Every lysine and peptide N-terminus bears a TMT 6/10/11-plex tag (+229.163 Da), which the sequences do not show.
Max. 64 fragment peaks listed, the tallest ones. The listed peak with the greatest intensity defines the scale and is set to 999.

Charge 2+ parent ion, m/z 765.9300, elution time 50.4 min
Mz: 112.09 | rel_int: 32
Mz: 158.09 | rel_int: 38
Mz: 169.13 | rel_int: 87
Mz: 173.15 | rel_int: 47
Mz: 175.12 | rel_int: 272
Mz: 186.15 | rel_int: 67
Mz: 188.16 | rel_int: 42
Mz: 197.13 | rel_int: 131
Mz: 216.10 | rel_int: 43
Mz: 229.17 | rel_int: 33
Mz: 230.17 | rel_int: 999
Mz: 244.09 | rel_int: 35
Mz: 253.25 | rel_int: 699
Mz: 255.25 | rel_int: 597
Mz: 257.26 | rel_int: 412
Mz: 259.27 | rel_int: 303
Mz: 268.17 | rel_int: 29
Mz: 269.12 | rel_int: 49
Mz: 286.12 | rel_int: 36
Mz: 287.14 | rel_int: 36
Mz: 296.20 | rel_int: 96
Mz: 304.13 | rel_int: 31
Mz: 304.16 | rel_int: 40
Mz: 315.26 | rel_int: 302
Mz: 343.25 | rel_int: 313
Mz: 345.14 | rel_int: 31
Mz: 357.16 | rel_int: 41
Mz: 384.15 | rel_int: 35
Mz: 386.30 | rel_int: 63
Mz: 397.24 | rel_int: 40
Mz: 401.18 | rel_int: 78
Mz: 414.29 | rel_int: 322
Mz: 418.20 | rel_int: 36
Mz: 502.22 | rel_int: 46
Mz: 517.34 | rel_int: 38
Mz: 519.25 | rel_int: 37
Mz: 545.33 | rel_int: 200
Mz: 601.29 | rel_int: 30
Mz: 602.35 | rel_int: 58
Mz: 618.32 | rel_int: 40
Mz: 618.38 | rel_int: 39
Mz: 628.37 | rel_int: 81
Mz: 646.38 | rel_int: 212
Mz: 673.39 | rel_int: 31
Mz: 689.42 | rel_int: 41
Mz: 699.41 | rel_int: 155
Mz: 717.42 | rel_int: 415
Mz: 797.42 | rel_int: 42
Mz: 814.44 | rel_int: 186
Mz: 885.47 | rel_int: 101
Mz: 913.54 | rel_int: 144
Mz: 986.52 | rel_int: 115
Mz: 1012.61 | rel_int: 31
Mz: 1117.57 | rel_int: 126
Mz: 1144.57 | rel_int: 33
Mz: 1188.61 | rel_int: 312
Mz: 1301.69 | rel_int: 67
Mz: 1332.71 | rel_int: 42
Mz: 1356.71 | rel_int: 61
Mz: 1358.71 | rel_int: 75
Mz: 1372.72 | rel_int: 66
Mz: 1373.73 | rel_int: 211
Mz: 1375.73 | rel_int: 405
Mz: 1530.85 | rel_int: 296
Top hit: IAMTAPVVTNER
Conf.: 0.99
Not ruled out: none found
PTMs: only the fixed ones
Theoretical neutral mass: 1529.8439 Da
Precursor mass error: +1.0 ppm
Bonds covered: 10 of 11
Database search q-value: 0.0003
Protein: SOUL heme-binding family protein (KIW84_076631, A0A9D4VYD1)
Residues the ladder does not order: P6-V7
Fragment annotation: 175.12 [y1] | 304.16 [y2] | 418.20 [y3] | 519.25 [y4] | 618.32 [y5] | 814.44 [y7] | 885.47 [y8] | 986.52 [y9] | 1117.57 [y10] | 1188.61 [y11] | 343.25 [b1] | 414.29 [b2] | 545.33 [b3] | 646.38 [b4] | 717.42 [b5] | 913.54 [b7] | 1012.61 [b8] | 158.09 [y1-NH3] | 287.14 [y2-NH3] | 401.18 [y3-NH3] | 502.22 [y4-NH3] | 601.29 [y5-NH3] | 797.42 [y7-NH3] | 628.37 [b4-H2O] | 699.41 [b5-H2O] | 315.26 [a1] | 386.30 [a2] | 517.34 [a3] | 618.38 [a4] | 689.42 [a5] | 1530.85 [p] | 169.13 [internal PV-CO] | 197.13 [internal PV] | 216.10 [internal TN] | 244.09 [internal NE] | 268.17 [internal APV] | 286.12 [internal AMT-H2O] | 296.20 [internal PVV] | 304.13 [internal AMT] | 345.14 [internal TNE] | 397.24 [internal PVVT] | 112.09 [imm(R-NH3)] | 230.17 [cleaved tag]

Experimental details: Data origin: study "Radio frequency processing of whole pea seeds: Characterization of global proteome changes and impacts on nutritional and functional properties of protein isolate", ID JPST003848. In terms of species, the sample is from Lathyrus oleraceus subsp. oleraceus. Conditions of this sample: material: seed protein isolate. Peptides were generated by digestion with trypsin. The experiment used Q Exactive as its mass spectrometer.